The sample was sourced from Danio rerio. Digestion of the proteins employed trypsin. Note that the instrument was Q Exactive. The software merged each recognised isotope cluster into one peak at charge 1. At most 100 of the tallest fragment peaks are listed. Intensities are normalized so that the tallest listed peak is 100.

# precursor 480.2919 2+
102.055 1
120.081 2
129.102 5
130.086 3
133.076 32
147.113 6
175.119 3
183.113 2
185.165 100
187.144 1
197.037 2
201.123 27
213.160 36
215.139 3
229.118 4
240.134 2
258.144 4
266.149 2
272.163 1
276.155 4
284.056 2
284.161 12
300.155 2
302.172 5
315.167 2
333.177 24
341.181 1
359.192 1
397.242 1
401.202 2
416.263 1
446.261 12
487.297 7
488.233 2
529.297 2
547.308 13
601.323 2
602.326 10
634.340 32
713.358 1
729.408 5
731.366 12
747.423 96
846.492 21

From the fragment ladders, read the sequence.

A precursor at m/z 480.2919 with charge 2+ means a neutral mass of 958.569 Da.

y ions read from the C-terminal end; the starting point is water plus a proton (19.018):
y1 147.113: +128.095 = K
y2 276.155: +129.042 = E
y3 333.177: +57.022 = G
y4 446.261: +113.084 = L/I
y5 547.308: +101.047 = T
y6 634.340: +87.032 = S
y7 747.423: +113.083 = L/I
y8 846.492: +99.069 = V
Last y ion to MH+: 113.08 = L/I

The spectrum is assigned to IVLSTLGEK, calculated mass 958.570 Da. Note that the steps do not separate L from I.

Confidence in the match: confident
Fragment ions:
Imm-E	102.06
y1-H2O	129.10
y1-NH3	130.09
y1	147.11
internal LS-H2O	183.11
a2	185.17
internal TL-CO	187.14
internal LS	201.12
b2	213.16
internal TL	215.14
y2-H2O	258.14
y2	276.16
internal LST-H2O	284.16
internal LGE	300.16
internal LST	302.17
y3-H2O	315.17
y3	333.18
internal STLG	359.19
internal TLGE	401.20
y4	446.26
y5-H2O	529.30
y5	547.31
y6	634.34
y7-H2O	729.41
y7	747.42
y8	846.49